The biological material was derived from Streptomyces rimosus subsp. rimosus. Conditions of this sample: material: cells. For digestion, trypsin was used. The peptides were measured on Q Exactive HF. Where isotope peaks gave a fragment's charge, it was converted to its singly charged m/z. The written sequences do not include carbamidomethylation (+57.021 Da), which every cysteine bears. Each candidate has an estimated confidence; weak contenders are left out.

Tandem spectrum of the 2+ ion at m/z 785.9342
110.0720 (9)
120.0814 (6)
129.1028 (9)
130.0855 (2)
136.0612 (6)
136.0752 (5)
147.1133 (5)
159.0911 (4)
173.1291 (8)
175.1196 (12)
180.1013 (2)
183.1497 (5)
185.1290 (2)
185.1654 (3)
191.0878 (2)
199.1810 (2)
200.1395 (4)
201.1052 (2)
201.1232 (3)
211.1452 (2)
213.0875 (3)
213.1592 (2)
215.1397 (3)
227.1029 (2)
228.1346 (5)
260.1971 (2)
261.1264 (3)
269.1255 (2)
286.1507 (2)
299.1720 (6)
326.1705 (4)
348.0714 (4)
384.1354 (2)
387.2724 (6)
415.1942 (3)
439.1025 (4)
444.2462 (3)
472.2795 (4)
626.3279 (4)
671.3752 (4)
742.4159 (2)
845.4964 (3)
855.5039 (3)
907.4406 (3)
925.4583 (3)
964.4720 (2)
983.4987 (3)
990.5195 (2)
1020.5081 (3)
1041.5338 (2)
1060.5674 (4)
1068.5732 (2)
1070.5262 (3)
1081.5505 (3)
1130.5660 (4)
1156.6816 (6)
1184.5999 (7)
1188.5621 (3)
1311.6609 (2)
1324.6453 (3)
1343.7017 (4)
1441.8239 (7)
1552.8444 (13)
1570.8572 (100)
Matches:
  EREPLTPFVDLVR, probability 99%
Mods: none | Elemental formula: C71H115N19O21 | Precursor mass error: +1.5 ppm | Intensity explained: 44% | From protein: ATPase of the ABC class (SRIMR7_37995, A0ABY3ZCN8) | Protein positions: 352-364 | Taxon: Streptomyces rimosus | Observed mass: 1569.854 Da
Annotation: 120.0814 imm. F; 175.1196 y1; 269.1255 b2-NH3; 286.1507 b2; 387.2724 y3; 415.1942 b3; 845.4964 y7; 1156.6816 y10; 1184.5999 b10; 1441.8239 y12; 1570.8572 precursor